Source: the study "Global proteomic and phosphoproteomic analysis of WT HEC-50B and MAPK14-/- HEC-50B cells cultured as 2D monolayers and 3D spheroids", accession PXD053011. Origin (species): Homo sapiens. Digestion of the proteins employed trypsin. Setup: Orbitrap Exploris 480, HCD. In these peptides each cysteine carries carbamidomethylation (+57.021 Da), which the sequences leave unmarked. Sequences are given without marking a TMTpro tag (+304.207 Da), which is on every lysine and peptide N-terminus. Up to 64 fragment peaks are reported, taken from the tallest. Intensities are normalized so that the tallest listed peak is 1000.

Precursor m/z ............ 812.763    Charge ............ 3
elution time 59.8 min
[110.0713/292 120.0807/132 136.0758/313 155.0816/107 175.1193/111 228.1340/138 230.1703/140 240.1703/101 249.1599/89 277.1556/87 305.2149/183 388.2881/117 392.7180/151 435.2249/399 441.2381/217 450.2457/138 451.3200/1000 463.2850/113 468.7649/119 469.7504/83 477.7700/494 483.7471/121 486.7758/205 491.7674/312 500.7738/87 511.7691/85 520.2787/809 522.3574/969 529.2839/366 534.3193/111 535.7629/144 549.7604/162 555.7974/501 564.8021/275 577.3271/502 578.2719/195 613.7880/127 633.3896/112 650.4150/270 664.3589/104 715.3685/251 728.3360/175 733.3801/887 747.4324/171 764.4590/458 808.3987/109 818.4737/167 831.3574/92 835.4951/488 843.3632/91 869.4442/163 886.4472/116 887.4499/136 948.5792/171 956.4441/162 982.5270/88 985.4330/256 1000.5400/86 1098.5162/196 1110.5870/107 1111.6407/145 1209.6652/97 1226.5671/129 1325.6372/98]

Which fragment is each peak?
- y_1, 451.32
- y_2, 522.36
- y_3, 650.42
- y_4, 764.46
- y_5, 835.50
- y_6, 948.58
- y_7, 1111.64
- b_2, 463.29
- b_3, 577.33
- b_4, 664.36
- b_5, 831.36
- b_7, 985.43
- b_8, 1098.52
- b_10, 1226.57
- b_11, 1325.64
- y_3-NH3, 633.39
- y_4-NH3, 747.43
- y_5-NH3, 818.47
- b_5-H3PO4, 733.38
- b_7-H3PO4, 887.45
- b_8-H3PO4, 1000.54
- int PG, 155.08
- int GIG, 228.13
- int YL-CO, 249.16
- int YL, 277.16
- imm Y, 136.08
- tag ion, 305.21

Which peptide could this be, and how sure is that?
#1 TGNSS(ph)PGIGAVYLANQAK, 98%

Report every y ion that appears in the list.
y1, y2, y3, y4, y5, y6 and y7.

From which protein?
Receptor-transporting protein 4 (RTP4, Q96DX8), residues 183 to 200.

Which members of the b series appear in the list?
b2, b3, b4, b5, b7, b8, b10 and b11.

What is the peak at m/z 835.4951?
m/z 835.4951 is identified as y_5, representing the last 5 residues (ANQAK), charge 1+.